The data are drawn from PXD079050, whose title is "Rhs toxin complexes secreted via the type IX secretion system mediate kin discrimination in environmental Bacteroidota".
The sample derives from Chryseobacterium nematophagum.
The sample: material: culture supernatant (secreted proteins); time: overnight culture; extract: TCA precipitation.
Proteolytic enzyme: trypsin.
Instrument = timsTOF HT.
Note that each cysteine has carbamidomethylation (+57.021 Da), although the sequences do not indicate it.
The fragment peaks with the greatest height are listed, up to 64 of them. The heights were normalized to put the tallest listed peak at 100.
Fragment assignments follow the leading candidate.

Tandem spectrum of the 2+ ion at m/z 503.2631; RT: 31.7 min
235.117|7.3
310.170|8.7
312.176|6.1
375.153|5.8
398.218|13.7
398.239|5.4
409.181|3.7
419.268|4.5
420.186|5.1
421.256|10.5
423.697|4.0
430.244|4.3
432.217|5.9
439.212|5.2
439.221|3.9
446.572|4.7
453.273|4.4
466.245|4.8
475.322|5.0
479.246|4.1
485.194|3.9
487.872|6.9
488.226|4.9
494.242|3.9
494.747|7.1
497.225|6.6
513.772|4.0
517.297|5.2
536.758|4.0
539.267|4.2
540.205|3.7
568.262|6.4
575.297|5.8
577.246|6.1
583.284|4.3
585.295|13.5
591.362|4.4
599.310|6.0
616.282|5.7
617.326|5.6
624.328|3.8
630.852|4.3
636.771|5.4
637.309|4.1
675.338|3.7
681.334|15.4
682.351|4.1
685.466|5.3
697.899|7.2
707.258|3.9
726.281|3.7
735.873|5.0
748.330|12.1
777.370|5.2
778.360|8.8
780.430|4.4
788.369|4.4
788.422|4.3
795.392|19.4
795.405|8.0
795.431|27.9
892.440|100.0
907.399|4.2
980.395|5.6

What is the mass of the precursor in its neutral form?
1004.512 Da, calculated as (m/z − 1.00728) × 2.

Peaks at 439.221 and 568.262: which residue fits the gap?
The spacing comes out at 129.041. That corresponds to glutamate (E), residue mass 129.043.

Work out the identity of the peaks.
- y2 +YK, 310.17
- y3 +E, 439.22
- y4 +E, 568.26
- y5 +I, 681.33
- y6 +N, 795.39
- y7 +P, 892.44
- y6-H2O, 777.37
- y6-NH3, 778.36
- p-NH3²⁺, 494.75

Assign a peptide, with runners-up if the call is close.
* IPNIEEYK: high